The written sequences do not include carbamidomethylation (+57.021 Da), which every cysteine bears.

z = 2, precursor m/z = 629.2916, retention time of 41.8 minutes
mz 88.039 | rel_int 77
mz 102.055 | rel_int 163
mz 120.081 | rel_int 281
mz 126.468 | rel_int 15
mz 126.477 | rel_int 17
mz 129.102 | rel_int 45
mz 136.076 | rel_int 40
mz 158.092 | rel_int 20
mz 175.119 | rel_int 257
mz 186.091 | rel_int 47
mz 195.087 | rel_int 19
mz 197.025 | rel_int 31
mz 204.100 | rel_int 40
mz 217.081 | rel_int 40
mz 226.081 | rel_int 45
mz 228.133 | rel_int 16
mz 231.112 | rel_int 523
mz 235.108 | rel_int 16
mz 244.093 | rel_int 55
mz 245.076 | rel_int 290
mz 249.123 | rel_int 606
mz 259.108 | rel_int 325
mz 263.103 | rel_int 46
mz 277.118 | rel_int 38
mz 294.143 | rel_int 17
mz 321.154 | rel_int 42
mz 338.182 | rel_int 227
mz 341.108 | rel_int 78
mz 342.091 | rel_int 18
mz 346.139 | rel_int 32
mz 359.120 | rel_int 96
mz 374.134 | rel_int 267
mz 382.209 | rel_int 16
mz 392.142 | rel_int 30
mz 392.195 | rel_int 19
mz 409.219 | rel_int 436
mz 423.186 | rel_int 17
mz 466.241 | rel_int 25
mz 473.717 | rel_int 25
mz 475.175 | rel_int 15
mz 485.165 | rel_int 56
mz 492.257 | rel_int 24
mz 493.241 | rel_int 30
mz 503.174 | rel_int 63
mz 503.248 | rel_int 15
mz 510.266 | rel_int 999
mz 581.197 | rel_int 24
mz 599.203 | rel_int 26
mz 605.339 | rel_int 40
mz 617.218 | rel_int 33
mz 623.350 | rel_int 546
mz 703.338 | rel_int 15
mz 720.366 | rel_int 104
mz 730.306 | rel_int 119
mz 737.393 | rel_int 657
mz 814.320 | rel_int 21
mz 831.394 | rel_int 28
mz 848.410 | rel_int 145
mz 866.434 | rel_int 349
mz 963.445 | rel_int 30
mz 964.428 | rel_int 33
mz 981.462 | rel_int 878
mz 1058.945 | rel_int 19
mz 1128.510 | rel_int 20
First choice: EFDENLTAYR - very high
Modified residues: none
Calculated mass: 1256.5673 Da
Explained intensity: 85%
Organism: Sordaria macrospora
Neutral mass: 1256.569 Da
Order not fixed by the main ion series: E1-F2
Fragment ions: 88.039 immonium D, 102.055 a1+, 120.081 immonium F, 136.076 immonium Y, 158.092 y1-NH3+, 175.119 y1+, 217.081 internal DE-CO, 226.081 internal EN-H2O, 228.133 internal NL, 235.108 internal AY, 244.093 internal EN, 245.076 internal DE, 249.123 a2+, 259.108 b2-H2O+, 263.103 internal FD, 277.118 b2+, 321.154 y2-NH3+, 338.182 y2+, 341.108 internal DEN-H2O, 359.120 internal DEN, 374.134 b3-H2O+, 392.142 b3+, 392.195 y3-NH3+, 409.219 y3+, 492.257 y4-H2O+, 493.241 y4-NH3+, 503.174 b4-H2O+, 510.266 y4+, 605.339 y5-H2O+, 617.218 b5-H2O+, 623.350 y5+, 720.366 y6-NH3+, 730.306 b6-H2O+, 737.393 y6+, 866.434 y7+, 963.445 y8-H2O+, 964.428 y8-NH3+, 981.462 y8+

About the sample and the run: The material is from Sordaria macrospora. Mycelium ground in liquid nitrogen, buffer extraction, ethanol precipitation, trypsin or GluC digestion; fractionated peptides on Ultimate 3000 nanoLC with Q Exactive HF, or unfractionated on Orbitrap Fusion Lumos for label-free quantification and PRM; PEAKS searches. Sample details: strain: R19027 (wild type); genotype: wild type; genome: PRJNA391581; material: mycelium; time: 7 days; medium: BMM liquid medium; method: trypsin digestion, pH 8. enzyme=trypsin.